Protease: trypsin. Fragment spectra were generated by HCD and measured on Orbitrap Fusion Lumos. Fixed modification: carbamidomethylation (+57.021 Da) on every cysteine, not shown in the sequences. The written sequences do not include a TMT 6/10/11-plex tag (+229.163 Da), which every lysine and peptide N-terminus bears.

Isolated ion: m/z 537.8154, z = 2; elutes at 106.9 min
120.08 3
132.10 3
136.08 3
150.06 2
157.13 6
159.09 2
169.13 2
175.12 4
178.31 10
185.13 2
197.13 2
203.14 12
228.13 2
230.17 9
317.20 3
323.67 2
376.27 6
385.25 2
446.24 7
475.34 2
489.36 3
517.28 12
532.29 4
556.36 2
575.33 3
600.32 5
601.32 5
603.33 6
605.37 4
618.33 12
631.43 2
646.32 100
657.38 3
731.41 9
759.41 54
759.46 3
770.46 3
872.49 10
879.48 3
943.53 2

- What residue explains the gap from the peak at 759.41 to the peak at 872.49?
  The residue matching the gap of 113.08 is leucine or isoleucine (L/I), residue mass 113.08.

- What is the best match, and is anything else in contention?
  SEAEILAI
Posterior probability: 99%

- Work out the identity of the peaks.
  [(132.10, "y1"), (185.13, "y2-H2O"), (203.14, "y2"), (230.17, "cleaved tag"), (317.20, "b1"), (446.24, "b2"), (517.28, "b3"), (618.33, "a4"), (646.32, "b4"), (731.41, "a5"), (759.41, "b5"), (872.49, "b6"), (943.53, "b7")]